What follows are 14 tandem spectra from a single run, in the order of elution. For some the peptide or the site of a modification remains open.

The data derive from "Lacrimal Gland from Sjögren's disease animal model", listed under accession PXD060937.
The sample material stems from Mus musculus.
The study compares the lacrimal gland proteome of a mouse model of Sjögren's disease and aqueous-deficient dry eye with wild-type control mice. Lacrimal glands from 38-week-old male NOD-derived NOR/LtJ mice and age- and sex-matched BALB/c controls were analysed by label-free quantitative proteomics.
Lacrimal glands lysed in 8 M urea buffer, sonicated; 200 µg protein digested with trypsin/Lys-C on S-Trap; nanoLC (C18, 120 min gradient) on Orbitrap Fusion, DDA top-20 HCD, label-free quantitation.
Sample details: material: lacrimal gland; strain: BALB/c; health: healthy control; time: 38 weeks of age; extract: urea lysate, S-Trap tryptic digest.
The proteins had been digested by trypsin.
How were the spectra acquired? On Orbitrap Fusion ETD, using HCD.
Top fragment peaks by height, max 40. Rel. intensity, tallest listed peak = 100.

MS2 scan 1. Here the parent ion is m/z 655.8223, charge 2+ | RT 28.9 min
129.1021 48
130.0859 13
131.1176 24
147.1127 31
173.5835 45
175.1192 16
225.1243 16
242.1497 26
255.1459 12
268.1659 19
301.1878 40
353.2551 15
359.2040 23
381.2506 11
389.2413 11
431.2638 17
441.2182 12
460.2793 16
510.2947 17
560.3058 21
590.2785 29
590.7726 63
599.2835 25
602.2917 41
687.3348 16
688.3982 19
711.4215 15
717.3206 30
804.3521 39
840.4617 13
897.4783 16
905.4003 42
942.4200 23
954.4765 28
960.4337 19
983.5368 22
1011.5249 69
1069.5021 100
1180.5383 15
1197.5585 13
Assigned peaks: 147.1127 y1, 431.2638 y4, 560.3058 y5, 688.3982 y6, 954.4765 y8, 1069.5021 y9, 1197.5585 y10, 599.2835 y10++, 242.1497 b2, 129.1021 y1-H2O, 130.0859 y1-NH3, 1180.5383 y10-NH3, 590.2785 y10-H2O++, 590.7726 y10-NH3++, 225.1243 b2-NH3
Possible sequences:
1) IQDCYKEQGVK: 0.99
Mods: none | Elemental formula: C56H91N15O19S

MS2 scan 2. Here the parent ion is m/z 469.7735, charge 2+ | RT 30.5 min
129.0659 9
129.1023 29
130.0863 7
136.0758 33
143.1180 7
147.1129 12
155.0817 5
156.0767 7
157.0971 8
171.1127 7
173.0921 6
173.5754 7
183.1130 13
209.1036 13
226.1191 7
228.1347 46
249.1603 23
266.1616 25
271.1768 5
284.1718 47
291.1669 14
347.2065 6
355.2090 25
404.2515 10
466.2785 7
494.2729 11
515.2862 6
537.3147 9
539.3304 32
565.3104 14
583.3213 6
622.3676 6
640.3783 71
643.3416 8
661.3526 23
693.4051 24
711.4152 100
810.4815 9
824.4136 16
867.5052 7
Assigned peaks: 147.1129 y1, 284.1718 y2, 355.2090 y3, 539.3304 y5, 640.3783 y6, 711.4152 y7, 810.4815 y8, 867.5052 y9, 129.0659 b2, 228.1347 b3, 129.1023 y1-H2O, 130.0863 y1-NH3, 266.1616 y2-H2O, 622.3676 y6-H2O, 693.4051 y7-H2O, 347.2065 y7-H2O++, 143.1180 internal-VA-CO, 155.0817 internal-AT-H2O, 157.0971 internal-GV, 171.1127 internal-VA, 173.0921 internal-AT, 209.1036 internal-AH
Possible sequences:
1) AGVATALAHK: 0.99
Mods: none | Elemental formula: C41H71N13O12

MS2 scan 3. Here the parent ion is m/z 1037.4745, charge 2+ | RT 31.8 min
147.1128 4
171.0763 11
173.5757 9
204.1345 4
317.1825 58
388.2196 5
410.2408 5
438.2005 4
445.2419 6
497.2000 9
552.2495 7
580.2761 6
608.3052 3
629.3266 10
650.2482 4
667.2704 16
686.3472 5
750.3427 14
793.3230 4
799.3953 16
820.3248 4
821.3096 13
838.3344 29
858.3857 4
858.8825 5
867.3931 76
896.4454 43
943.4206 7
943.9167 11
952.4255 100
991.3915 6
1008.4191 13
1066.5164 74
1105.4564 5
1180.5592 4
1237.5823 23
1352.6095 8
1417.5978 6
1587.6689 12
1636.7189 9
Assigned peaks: 147.1128 y1, 896.4454 b8, 667.2704 b6-NH3
Possible sequences:
1) KGFTTC(+45.99)IVTNNWLDDGDK selected as M+1: 0.30
2) anything else: 0.70

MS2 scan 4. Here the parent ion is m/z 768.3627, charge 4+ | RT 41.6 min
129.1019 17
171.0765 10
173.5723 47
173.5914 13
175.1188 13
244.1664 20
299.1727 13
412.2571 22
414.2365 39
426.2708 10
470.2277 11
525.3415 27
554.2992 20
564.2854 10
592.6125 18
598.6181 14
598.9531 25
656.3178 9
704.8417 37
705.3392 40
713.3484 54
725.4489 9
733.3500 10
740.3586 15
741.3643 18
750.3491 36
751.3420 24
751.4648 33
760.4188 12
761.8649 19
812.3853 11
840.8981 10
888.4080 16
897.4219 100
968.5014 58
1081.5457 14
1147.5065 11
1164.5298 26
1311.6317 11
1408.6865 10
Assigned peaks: 244.1664 y2, 414.2365 y4, 713.3484 y7, 1311.6317 y13, 656.3178 y13++, 1408.6865 y14, 704.8417 y14++, 470.2277 y14+++, 733.3500 y15++, 761.8649 y16++, 812.3853 y17++, 840.8981 y18++, 897.4219 y19++, 598.6181 y19+++, 1164.5298 b13, 129.1019 y1-H2O, 888.4080 y19-H2O++, 1147.5065 b13-NH3, 171.0765 internal-P(+15.99)G, 299.1727 internal-QGL, 412.2571 internal-LQGI, 598.9531 y19+++ 13C, 705.3392 y14++ 13C
Possible sequences:
1) GDSGPP(+15.99)GPQGLQGIP(+15.99)GTGGPP(+15.99)GENGKP(+15.99)GEP(+15.99)GPK: 0.35
2) anything else: 0.65

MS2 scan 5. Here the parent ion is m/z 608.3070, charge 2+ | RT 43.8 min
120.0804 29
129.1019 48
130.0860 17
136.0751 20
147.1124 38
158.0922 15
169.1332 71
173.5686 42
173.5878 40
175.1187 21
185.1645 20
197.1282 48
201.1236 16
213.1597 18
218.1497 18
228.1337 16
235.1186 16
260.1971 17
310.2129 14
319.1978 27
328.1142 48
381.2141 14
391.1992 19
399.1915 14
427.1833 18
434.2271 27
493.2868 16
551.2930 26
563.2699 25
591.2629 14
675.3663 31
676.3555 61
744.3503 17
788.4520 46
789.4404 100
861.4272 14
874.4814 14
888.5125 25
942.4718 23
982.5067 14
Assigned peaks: 147.1124 y1, 218.1497 y2, 319.1978 y3, 434.2271 y4, 563.2699 y5, 676.3555 y6, 789.4404 y7, 888.5125 y8, 493.2868 y9++, 328.1142 b3, 427.1833 b4, 129.1019 y1-H2O, 130.0860 y1-NH3, 201.1236 y2-NH3, 399.1915 a4, 310.2129 internal-PVI
Possible sequences:
1) DDPVILEN(+0.98)TAK: 0.99
Mods: deamidation on N8 | Elemental formula: C52H86N12O21

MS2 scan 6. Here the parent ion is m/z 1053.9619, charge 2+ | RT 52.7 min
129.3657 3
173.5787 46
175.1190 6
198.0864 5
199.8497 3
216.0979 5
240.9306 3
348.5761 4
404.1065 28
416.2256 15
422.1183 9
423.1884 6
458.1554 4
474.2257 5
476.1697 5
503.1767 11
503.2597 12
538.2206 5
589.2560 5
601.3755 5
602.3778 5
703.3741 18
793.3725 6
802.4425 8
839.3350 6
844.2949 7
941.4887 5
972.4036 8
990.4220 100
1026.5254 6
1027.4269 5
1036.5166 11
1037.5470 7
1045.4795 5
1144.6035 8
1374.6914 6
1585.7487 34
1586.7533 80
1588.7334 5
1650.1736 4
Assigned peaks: 175.1190 y1, 416.2256 y4, 503.2597 y5, 703.3741 y7, 802.4425 y8, 1585.7487 y15, 793.3725 y15++, 422.1183 b4, 404.1065 b4-H2O, 503.1767 b5-H2O, 1586.7533 y15 13C
Possible sequences:
1) C(+45.99)GNTVPDDDNQVVSLSPGSR selected as M+1: 0.85
2) anything else: 0.15
Mods: methylthio (MMTS) blocking on C1 | Elemental formula: C83H136N26O34S2

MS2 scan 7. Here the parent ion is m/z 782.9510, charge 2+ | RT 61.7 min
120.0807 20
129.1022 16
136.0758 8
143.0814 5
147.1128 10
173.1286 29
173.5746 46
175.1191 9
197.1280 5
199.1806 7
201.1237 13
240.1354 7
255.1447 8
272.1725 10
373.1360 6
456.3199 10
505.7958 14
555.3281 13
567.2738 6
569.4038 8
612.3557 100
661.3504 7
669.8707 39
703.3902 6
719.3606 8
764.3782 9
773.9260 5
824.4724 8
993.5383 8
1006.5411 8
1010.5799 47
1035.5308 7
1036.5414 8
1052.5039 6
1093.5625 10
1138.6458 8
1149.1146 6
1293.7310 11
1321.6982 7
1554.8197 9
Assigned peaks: 175.1191 y1, 272.1725 y2, 703.3902 y6, 1010.5799 y9, 505.7958 y9++, 612.3557 y11++, 669.8707 y12++, 555.3281 b5, 1293.7310 b12, 255.1447 y2-NH3, 1321.6982 y12-NH3, 661.3504 y12-NH3++, 199.1806 a2, 120.0807 immonium F
Possible sequences:
1) ILN(+0.98)GRPPLGFLNPR: 0.90
Mods: deamidation on N3 | Elemental formula: C72H117N21O18

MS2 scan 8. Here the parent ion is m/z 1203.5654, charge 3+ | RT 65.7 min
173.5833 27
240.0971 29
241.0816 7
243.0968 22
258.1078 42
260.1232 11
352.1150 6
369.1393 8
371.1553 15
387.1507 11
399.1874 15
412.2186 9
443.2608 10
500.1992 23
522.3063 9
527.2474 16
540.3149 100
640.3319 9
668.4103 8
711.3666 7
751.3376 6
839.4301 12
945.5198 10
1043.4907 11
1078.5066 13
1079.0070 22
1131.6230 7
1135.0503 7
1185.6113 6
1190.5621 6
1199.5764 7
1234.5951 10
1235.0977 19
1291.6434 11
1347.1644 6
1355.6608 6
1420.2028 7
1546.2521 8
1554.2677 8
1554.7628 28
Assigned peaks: none made
Possible sequences: no peptide assigned

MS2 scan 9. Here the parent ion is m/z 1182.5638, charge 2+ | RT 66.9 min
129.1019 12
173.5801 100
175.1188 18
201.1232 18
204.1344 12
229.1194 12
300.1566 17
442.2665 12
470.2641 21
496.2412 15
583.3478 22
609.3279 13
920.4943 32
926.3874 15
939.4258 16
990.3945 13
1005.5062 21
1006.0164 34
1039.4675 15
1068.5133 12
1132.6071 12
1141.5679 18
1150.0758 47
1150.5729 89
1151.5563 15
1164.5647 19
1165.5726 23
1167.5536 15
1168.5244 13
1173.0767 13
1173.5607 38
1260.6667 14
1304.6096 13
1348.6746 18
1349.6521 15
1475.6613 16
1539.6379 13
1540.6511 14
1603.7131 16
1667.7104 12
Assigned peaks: 175.1188 y1, 990.3945 y7, 1539.6379 y12, 1667.7104 y13, 300.1566 b3, 470.2641 b5, 583.3478 b6, 1132.6071 b11, 1260.6667 b12, 926.3874 y7-CH4SO, 1039.4675 y8-CH4SO, 1475.6613 y12-CH4SO, 1603.7131 y13-CH4SO, 442.2665 a5, 1150.0758 precursor-CH4SO++, 1173.0767 precursor-H2O++, 1173.5607 precursor-NH3++, 1150.5729 precursor-CH4SO++ 13C, 1540.6511 y12 13C
Possible sequences:
1) LGEVALLQGNHQIVEM(+15.99)C(+45.99)YQR selected as M+1: 0.90
Mods: oxidation on M16 and methylthio (MMTS) blocking on C17 | Elemental formula: C100H163N29O31S3

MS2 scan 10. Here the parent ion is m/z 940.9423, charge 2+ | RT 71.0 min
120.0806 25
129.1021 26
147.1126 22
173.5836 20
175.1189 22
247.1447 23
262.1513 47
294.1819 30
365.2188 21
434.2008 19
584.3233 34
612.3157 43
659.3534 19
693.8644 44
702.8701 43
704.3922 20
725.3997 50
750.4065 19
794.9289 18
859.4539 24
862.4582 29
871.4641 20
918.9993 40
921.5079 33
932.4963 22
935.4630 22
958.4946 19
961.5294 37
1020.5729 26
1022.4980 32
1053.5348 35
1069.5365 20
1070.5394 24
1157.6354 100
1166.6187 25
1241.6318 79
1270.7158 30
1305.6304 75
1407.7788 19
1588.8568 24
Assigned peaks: 175.1189 y1, 262.1513 y2, 434.2008 y4, 935.4630 y9, 1022.4980 y10, 1305.6304 y12, 871.4641 y9-CH4SO, 958.4946 y10-CH4SO, 1241.6318 y12-CH4SO
Possible sequences:
1) SSLNSSPWSGLM(+15.99)ALGN(+0.98)SR: 0.90
Mods: oxidation on M12 and deamidation on N16 | Elemental formula: C78H125N23O29S

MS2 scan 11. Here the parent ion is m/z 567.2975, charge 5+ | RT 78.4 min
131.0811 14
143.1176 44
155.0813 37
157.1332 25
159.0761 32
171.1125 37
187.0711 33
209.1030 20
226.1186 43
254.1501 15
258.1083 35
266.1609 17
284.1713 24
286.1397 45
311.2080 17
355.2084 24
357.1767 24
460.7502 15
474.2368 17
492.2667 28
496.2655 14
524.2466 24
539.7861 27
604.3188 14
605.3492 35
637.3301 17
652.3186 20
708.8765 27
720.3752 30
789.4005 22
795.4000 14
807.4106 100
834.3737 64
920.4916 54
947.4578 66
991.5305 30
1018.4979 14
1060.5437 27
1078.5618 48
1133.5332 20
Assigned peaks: 284.1713 y2, 355.2084 y3, 492.2667 y4, 605.3492 y5, 720.3752 y6, 807.4106 y7, 920.4916 y8, 460.7502 y8++, 991.5305 y9, 496.2655 y9++, 1078.5618 y10, 539.7861 y10++, 708.8765 y14++, 1060.5437 y21++, 652.3186 b14++, 266.1609 y2-H2O, 789.4005 y7-H2O, 157.1332 a2, 131.0811 internal-AS-CO, 155.0813 internal-PG, 159.0761 internal-AS, 187.0711 internal-AD, 209.1030 internal-HA, 226.1186 internal-PGA, 258.1083 internal-ADA
Possible sequences:
1) IADALASAAGHLDD(-18.01)LPGALSALSDLHAHK: 0.15
2) IADALASAAGHLD(-18.01)DLPGALSALSDLHAHK: 0.15
3) anything else: 0.70
Too few site-determining ions to place the modification firmly.

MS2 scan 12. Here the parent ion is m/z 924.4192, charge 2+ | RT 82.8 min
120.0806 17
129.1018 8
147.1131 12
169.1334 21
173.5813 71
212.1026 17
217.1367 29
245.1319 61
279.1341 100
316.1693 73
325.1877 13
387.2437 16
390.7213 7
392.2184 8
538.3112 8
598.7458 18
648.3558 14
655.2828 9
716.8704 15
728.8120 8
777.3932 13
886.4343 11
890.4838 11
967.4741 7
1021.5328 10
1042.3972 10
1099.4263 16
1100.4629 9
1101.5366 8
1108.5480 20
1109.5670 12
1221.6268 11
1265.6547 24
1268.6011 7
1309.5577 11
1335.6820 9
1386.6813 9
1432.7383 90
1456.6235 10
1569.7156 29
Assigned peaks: 279.1341 y2, 392.2184 y3, 1042.3972 b10, 1099.4263 b11, 598.7458 b12++, 1309.5577 b13, 655.2828 b13++, 1456.6235 b14, 728.8120 b14++, 1569.7156 b15, 120.0806 immonium F
Possible sequences:
1) KGEPGPPDC(+45.99)DGPLFLPY: 0.90
Mods: methylthio (MMTS) blocking on C9 | Elemental formula: C84H122N18O25S2

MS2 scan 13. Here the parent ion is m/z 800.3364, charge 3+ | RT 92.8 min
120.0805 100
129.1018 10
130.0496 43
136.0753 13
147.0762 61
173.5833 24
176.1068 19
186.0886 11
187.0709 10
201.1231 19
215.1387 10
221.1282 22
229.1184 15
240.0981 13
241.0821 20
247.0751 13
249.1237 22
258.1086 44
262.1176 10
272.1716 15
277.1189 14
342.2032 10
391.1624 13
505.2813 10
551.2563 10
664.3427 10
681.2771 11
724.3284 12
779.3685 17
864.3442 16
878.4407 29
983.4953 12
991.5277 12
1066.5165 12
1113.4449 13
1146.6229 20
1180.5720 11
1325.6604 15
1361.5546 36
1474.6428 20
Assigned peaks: 147.0762 y1, 249.1237 b2, 864.3442 b7, 1361.5546 b12, 681.2771 b12++, 1474.6428 b13, 130.0496 y1-NH3, 258.1086 y2-H2O, 221.1282 a2, 186.0886 internal-AN, 187.0709 internal-DA, 201.1231 internal-LD-CO, 215.1387 internal-TL, 229.1184 internal-LD, 247.0751 internal-MD, 262.1176 internal-NF, 277.1189 internal-FE, 391.1624 internal-NFE, 120.0805 immonium F
Possible sequences:
1) FTLDC(+45.99)THPVEDGIMDAANFEQ: 0.90
Mods: methylthio (MMTS) blocking on C5 | Elemental formula: C102H151N25O36S3

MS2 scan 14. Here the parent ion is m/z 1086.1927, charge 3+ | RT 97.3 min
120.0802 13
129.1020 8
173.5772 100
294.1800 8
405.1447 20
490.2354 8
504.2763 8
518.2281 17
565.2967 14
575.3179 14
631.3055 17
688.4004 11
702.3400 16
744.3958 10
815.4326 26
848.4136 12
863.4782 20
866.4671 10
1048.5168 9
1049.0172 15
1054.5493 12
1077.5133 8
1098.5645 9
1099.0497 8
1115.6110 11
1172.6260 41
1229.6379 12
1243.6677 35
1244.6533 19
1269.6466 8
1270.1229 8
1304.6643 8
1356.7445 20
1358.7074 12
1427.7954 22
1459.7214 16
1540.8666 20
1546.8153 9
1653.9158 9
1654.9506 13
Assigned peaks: 863.4782 y7, 1546.8153 y13, 848.4136 y14++, 1048.5168 y18++, 1304.6643 y23++, 120.0802 immonium F, 1049.0172 y18++ 13C
Possible sequences:
1) GLTDNFADVQVSVVDC(+45.99)PDLTKEPFTFPVR selected as M+1: 0.60
2) anything else: 0.40